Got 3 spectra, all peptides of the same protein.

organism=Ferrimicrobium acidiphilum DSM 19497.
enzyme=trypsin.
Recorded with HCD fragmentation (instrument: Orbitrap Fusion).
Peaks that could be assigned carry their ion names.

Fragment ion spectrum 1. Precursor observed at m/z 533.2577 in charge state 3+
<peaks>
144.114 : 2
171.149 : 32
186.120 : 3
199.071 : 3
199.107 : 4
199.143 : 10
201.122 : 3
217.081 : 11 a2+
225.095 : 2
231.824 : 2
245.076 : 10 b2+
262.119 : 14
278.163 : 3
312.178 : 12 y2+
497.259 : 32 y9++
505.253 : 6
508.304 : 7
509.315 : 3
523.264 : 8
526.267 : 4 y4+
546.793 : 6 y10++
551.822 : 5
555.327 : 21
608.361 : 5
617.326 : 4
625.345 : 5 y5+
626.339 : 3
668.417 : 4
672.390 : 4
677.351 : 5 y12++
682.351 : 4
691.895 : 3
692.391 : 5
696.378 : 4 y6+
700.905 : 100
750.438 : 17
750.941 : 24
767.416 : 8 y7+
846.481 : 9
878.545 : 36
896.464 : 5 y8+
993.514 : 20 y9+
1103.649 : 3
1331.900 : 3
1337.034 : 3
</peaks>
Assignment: DEFNVPEAAVVDHR - high

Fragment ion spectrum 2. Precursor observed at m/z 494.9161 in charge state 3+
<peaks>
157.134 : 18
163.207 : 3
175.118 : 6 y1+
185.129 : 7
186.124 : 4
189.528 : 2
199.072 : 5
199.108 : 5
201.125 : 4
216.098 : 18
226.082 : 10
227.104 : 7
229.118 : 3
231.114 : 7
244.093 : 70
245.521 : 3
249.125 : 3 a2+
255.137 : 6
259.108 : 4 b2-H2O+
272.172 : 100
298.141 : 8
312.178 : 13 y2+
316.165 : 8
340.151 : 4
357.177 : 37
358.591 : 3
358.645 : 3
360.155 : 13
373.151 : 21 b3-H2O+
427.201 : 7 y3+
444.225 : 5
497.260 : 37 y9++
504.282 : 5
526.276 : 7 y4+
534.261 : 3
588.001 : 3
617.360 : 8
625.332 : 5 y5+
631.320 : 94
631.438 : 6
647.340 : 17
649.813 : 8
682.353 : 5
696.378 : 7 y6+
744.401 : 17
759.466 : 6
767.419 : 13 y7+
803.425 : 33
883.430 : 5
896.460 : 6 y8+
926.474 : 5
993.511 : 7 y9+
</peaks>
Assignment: EFNVPEAAVVDHR - high

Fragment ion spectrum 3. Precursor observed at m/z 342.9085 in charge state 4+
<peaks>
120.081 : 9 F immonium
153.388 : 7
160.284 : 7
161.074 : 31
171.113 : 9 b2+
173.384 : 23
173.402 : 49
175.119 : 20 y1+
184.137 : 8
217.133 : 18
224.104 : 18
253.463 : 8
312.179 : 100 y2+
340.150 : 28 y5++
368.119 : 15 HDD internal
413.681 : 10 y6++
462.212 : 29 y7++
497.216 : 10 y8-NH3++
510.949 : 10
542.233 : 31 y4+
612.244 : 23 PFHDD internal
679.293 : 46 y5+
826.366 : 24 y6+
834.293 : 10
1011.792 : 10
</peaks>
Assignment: IGMGSPFHDDHR - high

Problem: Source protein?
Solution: Transketolase (tkt1, A0A0D8FXP6).

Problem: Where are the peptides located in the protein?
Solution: DEFNVPEAAVVDHR (148-161), EFNVPEAAVVDHR (149-161), IGMGSPFHDDHR (260-271).

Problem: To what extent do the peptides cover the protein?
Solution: Coverage: 26 of 661 residues, 4%.